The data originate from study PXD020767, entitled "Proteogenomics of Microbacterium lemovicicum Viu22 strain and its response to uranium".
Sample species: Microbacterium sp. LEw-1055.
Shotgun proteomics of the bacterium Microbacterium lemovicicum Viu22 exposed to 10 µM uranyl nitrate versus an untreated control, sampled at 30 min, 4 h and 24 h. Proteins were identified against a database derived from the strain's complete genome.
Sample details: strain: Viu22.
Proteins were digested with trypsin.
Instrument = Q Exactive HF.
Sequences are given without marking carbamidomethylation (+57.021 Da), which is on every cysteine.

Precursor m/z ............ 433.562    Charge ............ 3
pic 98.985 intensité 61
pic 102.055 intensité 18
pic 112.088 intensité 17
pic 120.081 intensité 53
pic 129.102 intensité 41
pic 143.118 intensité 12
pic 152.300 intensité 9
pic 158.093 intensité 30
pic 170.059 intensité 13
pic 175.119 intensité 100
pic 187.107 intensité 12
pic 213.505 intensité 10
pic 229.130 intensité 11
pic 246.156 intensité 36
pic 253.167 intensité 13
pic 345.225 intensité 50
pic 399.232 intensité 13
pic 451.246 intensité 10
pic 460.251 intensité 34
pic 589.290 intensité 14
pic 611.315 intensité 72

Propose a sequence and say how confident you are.
LREPDVEDVAR 0.99

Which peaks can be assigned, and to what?
102.055 (Imm-E); 112.088 (Imm-R-NH3); 158.093 (y1-NH3); 175.119 (y1); 229.130 (y2-NH3); 246.156 (y2); 253.167 (b2-NH3); 345.225 (y3); 399.232 (b3); 460.251 (y4); 589.290 (y5); 611.315 (b5)

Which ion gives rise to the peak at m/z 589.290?
That's y5 at m/z 589.290, in other words the last 5 residues (EDVAR), charge 1+.

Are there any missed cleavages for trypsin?
Cleavage was missed after R2, for a total of 1.

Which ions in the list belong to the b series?
b3 and b5.